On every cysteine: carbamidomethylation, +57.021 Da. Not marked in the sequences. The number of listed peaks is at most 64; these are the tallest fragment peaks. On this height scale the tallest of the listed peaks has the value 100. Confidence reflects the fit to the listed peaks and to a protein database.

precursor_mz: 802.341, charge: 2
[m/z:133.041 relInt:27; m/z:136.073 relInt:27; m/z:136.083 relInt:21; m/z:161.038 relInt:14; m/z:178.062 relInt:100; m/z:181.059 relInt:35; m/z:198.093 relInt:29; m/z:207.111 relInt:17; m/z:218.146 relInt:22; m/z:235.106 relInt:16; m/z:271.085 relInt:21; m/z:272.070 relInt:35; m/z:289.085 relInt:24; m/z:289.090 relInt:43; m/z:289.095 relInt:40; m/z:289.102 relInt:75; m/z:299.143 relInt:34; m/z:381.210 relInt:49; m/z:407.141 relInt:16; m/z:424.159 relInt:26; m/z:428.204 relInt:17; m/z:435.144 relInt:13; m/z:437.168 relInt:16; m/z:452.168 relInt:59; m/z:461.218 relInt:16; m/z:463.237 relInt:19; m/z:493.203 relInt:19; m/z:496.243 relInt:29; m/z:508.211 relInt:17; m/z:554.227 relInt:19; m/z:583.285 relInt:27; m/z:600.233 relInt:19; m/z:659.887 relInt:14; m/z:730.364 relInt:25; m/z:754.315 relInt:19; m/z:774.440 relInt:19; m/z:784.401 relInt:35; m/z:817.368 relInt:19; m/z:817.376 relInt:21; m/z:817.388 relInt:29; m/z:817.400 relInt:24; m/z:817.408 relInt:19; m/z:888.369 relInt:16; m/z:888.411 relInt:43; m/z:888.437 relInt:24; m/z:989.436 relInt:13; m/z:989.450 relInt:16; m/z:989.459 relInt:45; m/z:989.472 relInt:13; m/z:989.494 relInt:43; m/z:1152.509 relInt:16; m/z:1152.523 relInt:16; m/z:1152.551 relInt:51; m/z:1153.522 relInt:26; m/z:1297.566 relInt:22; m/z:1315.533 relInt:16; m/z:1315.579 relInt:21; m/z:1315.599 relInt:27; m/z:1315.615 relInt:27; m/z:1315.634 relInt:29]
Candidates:
- CQYYTASFSDYAK (confidence 0.99)
Chemical formula: C72H98N16O24S
Monoisotopic mass: 1602.6661 Da
Intensity explained: 30%
Backbone bonds with an ion: 8 of 12
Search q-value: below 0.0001
Stretches of unproven order: C1-Q2, S7-S9, A12-K13
Fragment matches: a_1 = 133.041, y_2 = 218.146, b_2-H2O = 271.085, b_2-NH3 = 272.070, b_2 = 289.095, y_3 = 381.210, a_3 = 424.159, internal SFSD = 437.168, b_3 = 452.168, y_4 = 496.243, y_7 = 817.376, y_8 = 888.411, y_9 = 989.459, y_10 = 1152.523, y_11-H2O = 1297.566, y_11 = 1315.579

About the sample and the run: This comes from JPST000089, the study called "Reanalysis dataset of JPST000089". The sample was prepared from Homo sapiens. Fibroblast protein digest analysed without prefractionation on a 2 m monolithic silica C18 capillary column, TripleTOF 5600; searched with ProteinPilot, X!Tandem and Comet against UniProt/Swiss-Prot human, 1% FDR by target-decoy. Conditions of this sample: strain: TIG-120; material: dermal fibroblast cells. Proteolysis: trypsin. Mass spectrometer: TripleTOF 5600.